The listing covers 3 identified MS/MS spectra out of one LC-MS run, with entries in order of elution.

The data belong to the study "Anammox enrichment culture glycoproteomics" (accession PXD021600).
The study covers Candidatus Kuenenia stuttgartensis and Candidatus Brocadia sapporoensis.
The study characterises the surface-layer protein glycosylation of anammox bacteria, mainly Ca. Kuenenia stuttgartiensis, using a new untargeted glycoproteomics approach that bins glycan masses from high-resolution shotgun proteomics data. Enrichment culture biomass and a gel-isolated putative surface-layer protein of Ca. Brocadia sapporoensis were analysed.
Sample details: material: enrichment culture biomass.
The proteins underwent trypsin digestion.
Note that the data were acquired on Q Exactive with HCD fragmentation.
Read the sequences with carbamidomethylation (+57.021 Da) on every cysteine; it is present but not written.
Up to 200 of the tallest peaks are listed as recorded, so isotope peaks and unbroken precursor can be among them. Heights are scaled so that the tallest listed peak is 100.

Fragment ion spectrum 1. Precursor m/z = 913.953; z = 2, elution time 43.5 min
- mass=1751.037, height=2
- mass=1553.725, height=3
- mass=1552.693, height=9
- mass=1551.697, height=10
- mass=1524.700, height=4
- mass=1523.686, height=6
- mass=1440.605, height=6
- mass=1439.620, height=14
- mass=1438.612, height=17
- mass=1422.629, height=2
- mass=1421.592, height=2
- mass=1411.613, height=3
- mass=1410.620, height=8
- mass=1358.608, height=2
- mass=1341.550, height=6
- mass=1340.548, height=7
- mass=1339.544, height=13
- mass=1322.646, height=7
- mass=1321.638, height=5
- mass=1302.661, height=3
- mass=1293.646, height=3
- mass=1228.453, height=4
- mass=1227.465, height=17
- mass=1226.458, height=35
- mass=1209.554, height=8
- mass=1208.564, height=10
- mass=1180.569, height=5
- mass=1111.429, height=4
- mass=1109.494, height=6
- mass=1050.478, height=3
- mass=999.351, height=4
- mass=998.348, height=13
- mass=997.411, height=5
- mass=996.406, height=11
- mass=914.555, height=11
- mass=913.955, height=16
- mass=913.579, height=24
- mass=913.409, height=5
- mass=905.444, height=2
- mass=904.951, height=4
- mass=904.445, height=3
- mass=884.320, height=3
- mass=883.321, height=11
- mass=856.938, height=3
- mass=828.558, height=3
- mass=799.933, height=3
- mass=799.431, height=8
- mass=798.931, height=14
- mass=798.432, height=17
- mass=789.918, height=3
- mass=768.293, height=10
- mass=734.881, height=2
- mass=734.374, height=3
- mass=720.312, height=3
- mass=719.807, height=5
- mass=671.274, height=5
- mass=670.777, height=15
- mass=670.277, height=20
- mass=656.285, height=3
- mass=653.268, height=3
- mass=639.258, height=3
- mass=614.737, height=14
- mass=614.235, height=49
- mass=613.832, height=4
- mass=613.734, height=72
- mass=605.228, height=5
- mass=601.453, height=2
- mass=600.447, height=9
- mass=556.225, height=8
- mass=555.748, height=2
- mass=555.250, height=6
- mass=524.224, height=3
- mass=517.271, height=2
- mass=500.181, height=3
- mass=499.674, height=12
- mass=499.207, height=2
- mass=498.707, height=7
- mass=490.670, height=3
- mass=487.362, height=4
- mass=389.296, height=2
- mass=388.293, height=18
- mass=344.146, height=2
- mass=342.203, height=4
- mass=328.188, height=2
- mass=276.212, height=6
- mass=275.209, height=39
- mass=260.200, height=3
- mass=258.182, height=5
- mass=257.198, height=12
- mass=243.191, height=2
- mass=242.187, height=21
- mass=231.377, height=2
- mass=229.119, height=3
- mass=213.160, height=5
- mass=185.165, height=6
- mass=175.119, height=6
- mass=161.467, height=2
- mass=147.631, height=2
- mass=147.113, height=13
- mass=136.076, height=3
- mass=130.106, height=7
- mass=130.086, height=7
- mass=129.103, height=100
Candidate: DDHRDEDDIDLVIKK picked at isotope +1
Match probability: 99%
Chemical formula: C76H124N22O30; Intensity explained: 77%; Source protein: Hypothetical (Triheme) protein (KsCSTR_28140, Q1Q0T9); Position in protein: 195-209
Identified fragments:
* 147.113 = y(1)
* 275.209 = y(2)
* 388.293 = y(3)
* 487.362 = y(4)
* 600.447 = y(5)
* 828.558 = y(7)
* 798.432 = y(13)++
* 524.224 = b(4)
* 768.293 = b(6)
* 883.321 = b(7)
* 998.348 = b(8)
* 499.674 = b(8)++
* 1111.429 = b(9)
* 556.225 = b(9)++
* 1226.458 = b(10)
* 613.734 = b(10)++
* 1339.544 = b(11)
* 670.277 = b(11)++
* 1438.612 = b(12)
* 719.807 = b(12)++
* 1551.697 = b(13)
* 129.103 = y(1)-H2O
* 130.086 = y(1)-NH3
* 257.198 = y(2)-H2O
* 258.182 = y(2)-NH3
* 789.918 = y(13)-NH3++
* 490.670 = b(8)-H2O++
* 1421.592 = b(12)-NH3
* 1410.620 = a(12)
* 904.445 = precursor-H2O++
* 185.165 = int LV-CO
* 213.160 = int LV
* 229.119 = int DI
* 242.187 = int IK
* 328.188 = int DLV
* 342.203 = int IDL
* 344.146 = int DDI
* 130.106 = y(1)-H2O isotope
* 243.191 = int IK isotope
* 276.212 = y(2) isotope
* 389.296 = y(3) isotope
* 500.181 = b(8)++ isotope
* 601.453 = y(5) isotope
* 614.235 = b(10)++ isotope
* 614.737 = b(10)++ 2nd isotope
* 670.777 = b(11)++ isotope
* 671.274 = b(11)++ 2nd isotope
* 720.312 = b(12)++ isotope
* 798.931 = y(13)++ isotope
* 799.431 = y(13)++ 2nd isotope
* 799.933 = y(13)++ 3rd isotope
* 884.320 = b(7) isotope
* 904.951 = precursor-H2O++ isotope
* 905.444 = precursor-H2O++ 2nd isotope
* 999.351 = b(8) isotope
* 1227.465 = b(10) isotope
* 1340.548 = b(11) isotope
* 1341.550 = b(11) 2nd isotope
* 1411.613 = a(12) isotope
* 1439.620 = b(12) isotope
* 1552.693 = b(13) isotope

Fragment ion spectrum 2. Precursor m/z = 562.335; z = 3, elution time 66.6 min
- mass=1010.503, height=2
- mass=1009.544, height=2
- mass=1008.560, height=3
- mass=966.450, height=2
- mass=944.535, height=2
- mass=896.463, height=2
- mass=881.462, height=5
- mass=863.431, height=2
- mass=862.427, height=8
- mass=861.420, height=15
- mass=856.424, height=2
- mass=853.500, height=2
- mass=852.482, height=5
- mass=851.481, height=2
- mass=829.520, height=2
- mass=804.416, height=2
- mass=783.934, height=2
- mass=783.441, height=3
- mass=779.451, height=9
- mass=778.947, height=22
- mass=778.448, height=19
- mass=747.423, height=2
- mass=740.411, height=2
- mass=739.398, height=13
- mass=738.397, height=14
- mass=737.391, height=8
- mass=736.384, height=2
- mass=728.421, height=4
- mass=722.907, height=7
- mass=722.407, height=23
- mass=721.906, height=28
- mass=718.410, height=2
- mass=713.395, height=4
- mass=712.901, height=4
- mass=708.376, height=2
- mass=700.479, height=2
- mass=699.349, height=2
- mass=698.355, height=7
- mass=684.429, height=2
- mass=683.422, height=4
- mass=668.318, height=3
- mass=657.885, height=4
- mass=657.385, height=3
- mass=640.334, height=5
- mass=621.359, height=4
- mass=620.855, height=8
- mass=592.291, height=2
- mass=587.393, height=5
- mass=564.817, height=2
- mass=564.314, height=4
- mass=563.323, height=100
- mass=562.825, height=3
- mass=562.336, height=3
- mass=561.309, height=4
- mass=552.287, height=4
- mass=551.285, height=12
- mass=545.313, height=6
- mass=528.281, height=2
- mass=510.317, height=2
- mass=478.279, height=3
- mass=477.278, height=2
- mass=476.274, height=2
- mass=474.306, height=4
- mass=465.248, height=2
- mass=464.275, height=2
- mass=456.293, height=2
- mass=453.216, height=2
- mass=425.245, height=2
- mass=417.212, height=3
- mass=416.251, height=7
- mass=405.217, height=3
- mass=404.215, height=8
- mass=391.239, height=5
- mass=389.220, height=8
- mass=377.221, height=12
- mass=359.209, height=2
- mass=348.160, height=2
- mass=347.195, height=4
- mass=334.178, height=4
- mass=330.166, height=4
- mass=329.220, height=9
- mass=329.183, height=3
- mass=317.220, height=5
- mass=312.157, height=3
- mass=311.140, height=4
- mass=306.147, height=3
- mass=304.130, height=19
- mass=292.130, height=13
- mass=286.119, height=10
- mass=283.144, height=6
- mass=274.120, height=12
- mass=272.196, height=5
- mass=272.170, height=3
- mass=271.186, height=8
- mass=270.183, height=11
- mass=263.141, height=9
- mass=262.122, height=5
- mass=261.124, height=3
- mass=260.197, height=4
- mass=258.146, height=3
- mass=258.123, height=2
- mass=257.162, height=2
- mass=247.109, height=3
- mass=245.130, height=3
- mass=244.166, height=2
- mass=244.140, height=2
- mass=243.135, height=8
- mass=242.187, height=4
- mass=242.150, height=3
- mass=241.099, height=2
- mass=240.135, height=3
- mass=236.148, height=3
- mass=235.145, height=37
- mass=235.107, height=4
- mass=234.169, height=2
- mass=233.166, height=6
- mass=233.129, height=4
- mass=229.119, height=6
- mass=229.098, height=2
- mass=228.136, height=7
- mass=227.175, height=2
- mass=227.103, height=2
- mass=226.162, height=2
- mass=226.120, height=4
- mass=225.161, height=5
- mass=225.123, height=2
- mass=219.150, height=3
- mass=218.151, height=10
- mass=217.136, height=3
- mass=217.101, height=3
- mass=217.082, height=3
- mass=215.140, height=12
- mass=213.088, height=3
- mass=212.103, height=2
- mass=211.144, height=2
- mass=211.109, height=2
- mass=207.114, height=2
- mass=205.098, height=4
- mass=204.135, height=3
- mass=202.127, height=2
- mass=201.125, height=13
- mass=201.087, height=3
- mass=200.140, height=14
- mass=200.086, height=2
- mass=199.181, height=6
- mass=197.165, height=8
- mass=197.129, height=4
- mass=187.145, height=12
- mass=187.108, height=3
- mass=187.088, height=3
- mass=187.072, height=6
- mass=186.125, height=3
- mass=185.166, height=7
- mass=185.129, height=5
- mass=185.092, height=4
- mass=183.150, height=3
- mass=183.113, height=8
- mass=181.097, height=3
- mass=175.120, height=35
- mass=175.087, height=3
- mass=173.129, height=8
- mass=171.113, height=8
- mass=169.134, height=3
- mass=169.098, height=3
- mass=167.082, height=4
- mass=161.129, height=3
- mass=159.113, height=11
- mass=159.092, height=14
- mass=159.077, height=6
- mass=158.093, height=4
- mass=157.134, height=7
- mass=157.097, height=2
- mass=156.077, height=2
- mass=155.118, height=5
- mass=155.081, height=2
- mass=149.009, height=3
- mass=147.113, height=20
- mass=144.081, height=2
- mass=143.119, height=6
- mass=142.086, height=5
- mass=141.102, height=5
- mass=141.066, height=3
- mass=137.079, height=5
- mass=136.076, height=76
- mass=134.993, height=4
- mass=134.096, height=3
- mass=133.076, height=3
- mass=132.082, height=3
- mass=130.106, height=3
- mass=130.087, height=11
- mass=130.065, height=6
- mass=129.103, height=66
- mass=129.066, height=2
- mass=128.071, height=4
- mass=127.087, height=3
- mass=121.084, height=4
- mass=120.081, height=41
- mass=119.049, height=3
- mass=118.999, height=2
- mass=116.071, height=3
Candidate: KIEVNRDELLSIVR picked at isotope +1
Match probability: 90%
Chemical formula: C73H130N22O23; Intensity explained: 14%; Source protein: Beta sliding clamp (dnaN, A0A2C9CIQ4); Position in protein: 256-269
Identified fragments:
* 175.120 = y(1)
* 474.306 = y(4)
* 587.393 = y(5)
* 700.479 = y(6)
* 829.520 = y(7)
* 657.385 = y(11)++
* 721.906 = y(12)++
* 778.448 = y(13)++
* 242.187 = b(2)
* 158.093 = y(1)-NH3
* 257.162 = y(2)-NH3
* 456.293 = y(4)-H2O
* 712.901 = y(12)-H2O++
* 713.395 = y(12)-NH3++
* 225.161 = b(2)-NH3
* 657.885 = y(11)++ isotope
* 722.407 = y(12)++ isotope
* 722.907 = y(12)++ 2nd isotope
* 778.947 = y(13)++ isotope
* 779.451 = y(13)++ 2nd isotope

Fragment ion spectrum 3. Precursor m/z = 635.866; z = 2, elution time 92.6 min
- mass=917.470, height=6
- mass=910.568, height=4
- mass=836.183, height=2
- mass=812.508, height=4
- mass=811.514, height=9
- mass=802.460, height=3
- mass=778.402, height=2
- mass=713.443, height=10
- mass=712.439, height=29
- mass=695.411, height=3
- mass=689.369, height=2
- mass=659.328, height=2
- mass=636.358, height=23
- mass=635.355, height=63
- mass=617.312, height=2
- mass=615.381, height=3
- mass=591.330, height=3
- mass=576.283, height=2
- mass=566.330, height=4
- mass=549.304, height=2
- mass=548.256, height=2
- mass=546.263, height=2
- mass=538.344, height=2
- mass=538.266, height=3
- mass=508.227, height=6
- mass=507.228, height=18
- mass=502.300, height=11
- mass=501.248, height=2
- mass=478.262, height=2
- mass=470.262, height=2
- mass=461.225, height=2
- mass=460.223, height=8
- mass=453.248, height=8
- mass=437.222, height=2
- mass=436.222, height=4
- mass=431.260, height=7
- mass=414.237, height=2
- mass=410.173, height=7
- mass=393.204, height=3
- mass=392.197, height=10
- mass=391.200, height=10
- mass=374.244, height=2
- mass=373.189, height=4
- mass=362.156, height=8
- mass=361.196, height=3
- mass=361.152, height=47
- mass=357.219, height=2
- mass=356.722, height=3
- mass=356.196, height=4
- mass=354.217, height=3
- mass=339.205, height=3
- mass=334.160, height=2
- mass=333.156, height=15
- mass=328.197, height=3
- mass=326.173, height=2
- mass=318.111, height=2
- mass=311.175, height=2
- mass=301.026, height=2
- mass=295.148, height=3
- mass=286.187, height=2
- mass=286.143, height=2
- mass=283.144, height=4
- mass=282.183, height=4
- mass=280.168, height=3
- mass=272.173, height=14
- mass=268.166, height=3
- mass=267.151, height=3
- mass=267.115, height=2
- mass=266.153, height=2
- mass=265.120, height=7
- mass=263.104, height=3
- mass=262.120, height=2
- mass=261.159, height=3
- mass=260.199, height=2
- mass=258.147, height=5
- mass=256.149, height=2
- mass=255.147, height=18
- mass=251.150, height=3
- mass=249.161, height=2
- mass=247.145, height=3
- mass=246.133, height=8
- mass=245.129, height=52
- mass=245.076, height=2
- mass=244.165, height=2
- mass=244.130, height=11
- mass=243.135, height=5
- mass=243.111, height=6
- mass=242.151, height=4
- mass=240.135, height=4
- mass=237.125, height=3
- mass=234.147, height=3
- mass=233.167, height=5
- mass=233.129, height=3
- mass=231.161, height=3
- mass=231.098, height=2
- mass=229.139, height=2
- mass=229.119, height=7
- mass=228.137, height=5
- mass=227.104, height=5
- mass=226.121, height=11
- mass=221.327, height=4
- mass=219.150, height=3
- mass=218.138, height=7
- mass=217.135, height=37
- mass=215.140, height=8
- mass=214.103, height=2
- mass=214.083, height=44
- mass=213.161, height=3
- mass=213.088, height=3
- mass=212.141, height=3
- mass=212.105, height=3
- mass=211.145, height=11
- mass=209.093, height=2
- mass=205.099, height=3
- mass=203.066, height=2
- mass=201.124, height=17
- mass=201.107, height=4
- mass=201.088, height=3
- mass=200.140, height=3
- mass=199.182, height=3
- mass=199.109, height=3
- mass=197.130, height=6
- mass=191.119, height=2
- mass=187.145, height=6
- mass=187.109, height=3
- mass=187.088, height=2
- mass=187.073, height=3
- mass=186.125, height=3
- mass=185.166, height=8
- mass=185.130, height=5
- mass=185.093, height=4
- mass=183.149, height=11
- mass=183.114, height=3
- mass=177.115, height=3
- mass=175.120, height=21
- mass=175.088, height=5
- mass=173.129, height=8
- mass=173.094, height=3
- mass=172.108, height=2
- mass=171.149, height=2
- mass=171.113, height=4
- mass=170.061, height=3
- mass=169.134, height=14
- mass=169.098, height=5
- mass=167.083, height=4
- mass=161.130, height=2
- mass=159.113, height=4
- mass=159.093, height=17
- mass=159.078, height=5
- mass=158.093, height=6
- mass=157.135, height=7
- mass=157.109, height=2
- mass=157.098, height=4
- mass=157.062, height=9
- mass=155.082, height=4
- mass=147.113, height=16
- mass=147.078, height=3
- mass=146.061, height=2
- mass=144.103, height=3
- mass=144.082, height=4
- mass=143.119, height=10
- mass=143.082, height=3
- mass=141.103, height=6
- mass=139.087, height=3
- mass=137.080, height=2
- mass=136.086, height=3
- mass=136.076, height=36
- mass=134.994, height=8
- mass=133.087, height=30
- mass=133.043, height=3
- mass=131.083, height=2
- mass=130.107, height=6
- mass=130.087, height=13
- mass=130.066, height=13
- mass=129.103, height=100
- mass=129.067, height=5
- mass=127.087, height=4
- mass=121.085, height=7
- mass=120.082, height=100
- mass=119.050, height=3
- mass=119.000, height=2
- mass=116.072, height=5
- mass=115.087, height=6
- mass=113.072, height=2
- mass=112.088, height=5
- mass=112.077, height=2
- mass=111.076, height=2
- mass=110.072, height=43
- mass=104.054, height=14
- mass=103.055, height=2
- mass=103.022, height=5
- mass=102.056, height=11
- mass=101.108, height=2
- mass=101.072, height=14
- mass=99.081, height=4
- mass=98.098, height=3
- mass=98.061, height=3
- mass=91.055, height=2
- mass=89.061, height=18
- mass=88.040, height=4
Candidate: [+27.9949]-GAGFVVPIAGNIK
Match probability: 90%
Chemical formula: C59H95N15O16; Intensity explained: 33%; Source protein: Formate--tetrahydrofolate ligase (ftsH, Q1PUK7); Position in protein: 548-560
Identified fragments:
* 147.113 = y(1)
* 260.199 = y(2)
* 374.244 = y(3)
* 431.260 = y(4)
* 502.300 = y(5)
* 615.381 = y(6)
* 712.439 = y(7)
* 356.722 = y(7)++
* 811.514 = y(8)
* 910.568 = y(9)
* 157.062 = b(2)
* 214.083 = b(3)
* 361.152 = b(4)
* 460.223 = b(5)
* 129.103 = y(1)-H2O
* 130.087 = y(1)-NH3
* 357.219 = y(3)-NH3
* 414.237 = y(4)-NH3
* 695.411 = y(7)-NH3
* 129.067 = a(2)
* 333.156 = a(4)
* 242.151 = int IAG
* 243.111 = int AGN
* 282.183 = int PIA
* 339.205 = int PIAG
* 356.196 = int IAGN
* 453.248 = int PIAGN
* 566.330 = int PIAGNI
* 101.108 = imm(K)
* 120.082 = imm(F)
* 121.085 = imm(F) isotope
* 130.107 = y(1)-H2O isotope
* 334.160 = a(4) isotope
* 362.156 = b(4) isotope
* 461.225 = b(5) isotope
* 713.443 = y(7) isotope